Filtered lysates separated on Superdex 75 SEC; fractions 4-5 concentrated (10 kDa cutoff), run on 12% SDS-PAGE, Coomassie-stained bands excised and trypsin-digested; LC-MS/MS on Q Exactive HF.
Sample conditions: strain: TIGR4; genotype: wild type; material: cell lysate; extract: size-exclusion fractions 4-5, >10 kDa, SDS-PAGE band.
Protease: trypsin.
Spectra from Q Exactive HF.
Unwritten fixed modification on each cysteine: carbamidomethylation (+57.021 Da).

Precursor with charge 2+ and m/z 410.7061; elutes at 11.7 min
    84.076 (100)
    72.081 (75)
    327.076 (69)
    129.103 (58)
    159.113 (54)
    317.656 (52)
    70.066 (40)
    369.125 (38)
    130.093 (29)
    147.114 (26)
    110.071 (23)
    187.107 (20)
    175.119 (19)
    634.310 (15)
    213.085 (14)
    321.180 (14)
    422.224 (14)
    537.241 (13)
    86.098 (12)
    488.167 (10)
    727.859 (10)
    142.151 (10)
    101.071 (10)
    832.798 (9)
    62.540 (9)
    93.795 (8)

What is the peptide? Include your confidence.
VSPDTSSK
How sure: 0.99

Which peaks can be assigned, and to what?
P immonium at 70.066, V immonium at 72.081, y1-H2O at 129.103, y1 at 147.114, a2 at 159.113, b2 at 187.107, internal PD at 213.085, y6++ at 317.656, y3 at 321.180, y4 at 422.224, y5 at 537.241, y6 at 634.310

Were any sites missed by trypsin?
No.

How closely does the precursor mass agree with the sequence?
The calculated m/z is 410.7060, so the error is +0.3 ppm.

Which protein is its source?
Immunoglobulin A1 protease (iga, Q97QP7, Streptococcus pneumoniae), residues 547 to 554.

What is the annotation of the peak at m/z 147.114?
m/z 147.114 is identified as y1, representing the last residue (K), charge 1+.